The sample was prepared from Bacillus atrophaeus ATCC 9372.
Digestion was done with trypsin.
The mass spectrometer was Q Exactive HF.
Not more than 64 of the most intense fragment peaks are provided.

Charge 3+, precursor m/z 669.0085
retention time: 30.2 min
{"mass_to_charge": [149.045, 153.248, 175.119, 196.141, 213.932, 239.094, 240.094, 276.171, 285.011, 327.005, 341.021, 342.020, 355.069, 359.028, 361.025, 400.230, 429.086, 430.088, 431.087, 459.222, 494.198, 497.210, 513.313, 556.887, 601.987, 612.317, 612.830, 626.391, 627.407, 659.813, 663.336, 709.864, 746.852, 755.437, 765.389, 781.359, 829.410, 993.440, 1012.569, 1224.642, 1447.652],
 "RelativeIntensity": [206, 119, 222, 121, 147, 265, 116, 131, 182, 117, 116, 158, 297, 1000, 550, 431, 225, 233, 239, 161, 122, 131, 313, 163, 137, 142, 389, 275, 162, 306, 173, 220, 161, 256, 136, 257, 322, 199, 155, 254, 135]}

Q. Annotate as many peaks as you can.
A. 175.12 = y(1), 400.23 = y(4), 513.31 = y(5), 626.39 = y(6), 755.44 = y(7), 1012.57 = y(9), 1224.64 = y(11), 612.83 = y(11)++, 709.86 = y(13)++, 459.22 = b(4), 781.36 = b(7), 993.44 = b(9), 746.85 = b(13)++, 765.39 = y(14)-NH3++, 829.41 = y(15)-NH3++, 663.34 = p-NH3+++

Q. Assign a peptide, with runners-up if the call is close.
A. SDKQQGHPDEKEILPGAR
Certainty: 99%
Other possibilities: none

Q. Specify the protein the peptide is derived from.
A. 4-hydroxy-tetrahydrodipicolinate reductase (dapB, A0ABM5LYF8), residues 180 to 197.

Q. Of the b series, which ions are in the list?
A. b4, b7, b9 and b13.

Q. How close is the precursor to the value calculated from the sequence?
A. The theoretical value, m/z 669.0081, yields a relative error of +0.6 ppm.

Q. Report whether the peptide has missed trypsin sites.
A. 2, C-terminal to K3 and K11.